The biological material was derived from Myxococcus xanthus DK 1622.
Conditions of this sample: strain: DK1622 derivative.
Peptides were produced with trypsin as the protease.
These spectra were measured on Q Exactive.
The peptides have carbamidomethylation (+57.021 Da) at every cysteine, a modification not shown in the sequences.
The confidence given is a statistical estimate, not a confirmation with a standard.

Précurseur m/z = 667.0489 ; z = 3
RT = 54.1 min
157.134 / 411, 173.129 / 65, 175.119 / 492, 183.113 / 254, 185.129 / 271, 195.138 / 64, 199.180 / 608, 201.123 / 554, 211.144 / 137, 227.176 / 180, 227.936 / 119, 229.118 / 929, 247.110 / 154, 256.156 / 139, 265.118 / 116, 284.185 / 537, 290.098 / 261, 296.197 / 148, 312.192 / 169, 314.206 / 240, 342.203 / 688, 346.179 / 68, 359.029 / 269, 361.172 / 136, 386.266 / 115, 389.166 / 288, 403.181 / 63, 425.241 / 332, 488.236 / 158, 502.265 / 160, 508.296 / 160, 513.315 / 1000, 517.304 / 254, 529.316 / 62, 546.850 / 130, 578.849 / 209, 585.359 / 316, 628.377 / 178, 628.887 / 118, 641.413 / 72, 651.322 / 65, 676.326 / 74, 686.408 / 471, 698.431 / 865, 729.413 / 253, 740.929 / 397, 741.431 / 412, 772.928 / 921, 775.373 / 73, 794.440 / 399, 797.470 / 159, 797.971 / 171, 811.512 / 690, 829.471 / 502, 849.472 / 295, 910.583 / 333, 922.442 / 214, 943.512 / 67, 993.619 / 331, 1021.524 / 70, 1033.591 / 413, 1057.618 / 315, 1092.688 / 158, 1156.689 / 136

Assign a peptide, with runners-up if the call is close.
LDIISSDVVM[+15.9949]VLGKPQIR [99%]

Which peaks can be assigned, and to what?
175.119 = y1, 513.315 = y4, 641.413 = y5, 698.431 = y6, 811.512 = y7, 910.583 = y8, 1057.618 = y9, 529.316 = y9^2, 1156.689 = y10, 578.849 = y10^2, 628.377 = y11^2, 729.413 = y13^2, 772.928 = y14^2, 829.471 = y15^2, 229.118 = b2, 342.203 = b3, 993.619 = y9-64, 1092.688 = y10-64, 546.850 = y10-64^2, 740.929 = y14-64^2, 797.470 = y15-64^2, 201.123 = a2, 314.206 = a3, 199.180 = int II-28, 227.176 = int II, 247.110 = int VM[+15.9949], 290.098 = int SSD, 346.179 = int VVM[+15.9949], 389.166 = int SSDV, 403.181 = int ISSD, 741.431 = y14-64^2 13C, 797.971 = y15-64^2 13C

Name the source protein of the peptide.
Uncharacterized protein (MXAN_4157, Q1D4U1), residues 169 to 186.

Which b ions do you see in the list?
b2 and b3.

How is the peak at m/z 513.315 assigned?
Peak m/z 513.315 -> y4: the last 4 residues (PQIR), charge 1+.